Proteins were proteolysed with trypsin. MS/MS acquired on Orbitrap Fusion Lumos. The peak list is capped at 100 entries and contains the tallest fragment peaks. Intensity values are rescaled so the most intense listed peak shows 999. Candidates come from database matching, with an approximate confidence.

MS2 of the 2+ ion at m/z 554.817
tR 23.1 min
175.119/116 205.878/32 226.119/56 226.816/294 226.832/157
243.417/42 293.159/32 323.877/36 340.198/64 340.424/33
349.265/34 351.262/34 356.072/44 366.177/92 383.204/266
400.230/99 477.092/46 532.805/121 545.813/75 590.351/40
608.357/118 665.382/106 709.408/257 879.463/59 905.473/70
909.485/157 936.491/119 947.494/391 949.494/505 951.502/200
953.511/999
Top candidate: [TMTpro]-TTTTPQR, 0.75
Interpreted peaks:
* 175.119 = y1+
* 383.204 = y3-NH3+
* 400.230 = y3+
* 545.813 = precursor-H2O++
* 590.351 = b3-H2O+
* 608.357 = b3+
* 709.408 = b4+